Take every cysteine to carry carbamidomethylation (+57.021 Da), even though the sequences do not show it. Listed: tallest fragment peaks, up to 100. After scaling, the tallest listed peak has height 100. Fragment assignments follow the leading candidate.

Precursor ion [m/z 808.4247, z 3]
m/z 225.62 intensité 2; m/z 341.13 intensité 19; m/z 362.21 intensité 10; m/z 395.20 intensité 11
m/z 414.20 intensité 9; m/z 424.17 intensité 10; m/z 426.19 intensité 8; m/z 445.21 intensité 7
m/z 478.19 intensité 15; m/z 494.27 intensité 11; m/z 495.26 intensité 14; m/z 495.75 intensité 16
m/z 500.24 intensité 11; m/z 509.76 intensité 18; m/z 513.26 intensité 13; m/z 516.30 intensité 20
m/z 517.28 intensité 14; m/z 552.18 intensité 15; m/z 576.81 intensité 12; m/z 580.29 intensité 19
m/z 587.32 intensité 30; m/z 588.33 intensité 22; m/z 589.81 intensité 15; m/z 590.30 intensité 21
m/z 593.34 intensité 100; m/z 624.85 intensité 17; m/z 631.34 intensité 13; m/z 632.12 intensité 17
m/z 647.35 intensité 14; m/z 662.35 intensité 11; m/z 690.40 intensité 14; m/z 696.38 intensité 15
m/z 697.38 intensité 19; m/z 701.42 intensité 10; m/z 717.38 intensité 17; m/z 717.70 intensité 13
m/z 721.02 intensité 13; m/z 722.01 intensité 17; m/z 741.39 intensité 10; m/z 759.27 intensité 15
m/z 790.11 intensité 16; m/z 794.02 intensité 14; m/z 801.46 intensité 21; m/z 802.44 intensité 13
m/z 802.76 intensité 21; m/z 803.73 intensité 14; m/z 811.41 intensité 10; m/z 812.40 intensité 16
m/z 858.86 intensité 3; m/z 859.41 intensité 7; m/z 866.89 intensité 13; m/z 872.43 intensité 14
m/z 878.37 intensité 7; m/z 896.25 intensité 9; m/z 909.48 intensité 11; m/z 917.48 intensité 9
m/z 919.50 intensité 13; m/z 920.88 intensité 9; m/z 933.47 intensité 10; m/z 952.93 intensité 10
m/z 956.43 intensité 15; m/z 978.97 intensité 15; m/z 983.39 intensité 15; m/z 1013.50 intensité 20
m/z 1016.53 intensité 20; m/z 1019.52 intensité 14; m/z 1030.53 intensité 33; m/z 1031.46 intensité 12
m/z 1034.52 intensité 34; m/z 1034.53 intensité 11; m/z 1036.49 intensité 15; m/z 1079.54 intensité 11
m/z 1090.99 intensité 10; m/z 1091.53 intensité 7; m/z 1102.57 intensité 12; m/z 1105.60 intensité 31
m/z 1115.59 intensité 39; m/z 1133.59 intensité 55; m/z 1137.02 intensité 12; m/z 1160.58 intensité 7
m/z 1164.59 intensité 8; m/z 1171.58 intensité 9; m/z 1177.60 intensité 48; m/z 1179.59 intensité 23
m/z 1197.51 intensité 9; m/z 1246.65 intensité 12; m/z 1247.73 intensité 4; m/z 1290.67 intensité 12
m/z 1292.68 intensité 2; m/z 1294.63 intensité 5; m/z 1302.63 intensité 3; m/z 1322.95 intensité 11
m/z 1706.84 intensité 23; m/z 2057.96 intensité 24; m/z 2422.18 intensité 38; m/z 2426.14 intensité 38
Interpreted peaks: {"y_4": 516.30, "y_5 +A": 587.32, "y_7 +TI": 801.46, "y_9 +ND": 1030.53, "y_10 +F": 1177.60, "y_11 +L": 1290.67, "b_4": 395.20, "b_5 +V": 494.27, "b_6 +V": 593.34, "b_7 +P": 690.40, "b_9 +QD": 933.47, "b_10 +T": 1034.52, "b_11 +V": 1133.59, "b_13^2 +LF": 697.38, "y_9-NH3": 1013.50, "y_10-NH3": 1160.58, "y_10-H2O^2": 580.29, "y_19-H2O^2": 1034.53, "b_10-H2O": 1016.53, "b_11-H2O": 1115.59, "b_16-NH3": 1706.84, "a_11": 1105.60, "parent-H2O^3": 802.44, "parent-NH3^3": 802.76, "internal FNDT": 478.19}
Ranking:
- SHIGVVPQDTVLFNDTIANNIR 99%
Mods: none | Theoretical neutral mass: 2422.2605 Da | Precursor mass error: -3.4 ppm | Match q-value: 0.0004

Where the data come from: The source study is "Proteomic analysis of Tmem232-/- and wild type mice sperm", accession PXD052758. Sample: Mus musculus. Experimental condition: material: sperm from caudal epididymis; time: 8 weeks old; multiplexed genotypes: Tmem232 knockout and wild type. Cleavage enzyme: trypsin. Instrument for these spectra: timsTOF Pro. Fragments with a clear isotope pattern were recalculated as singly charged ions.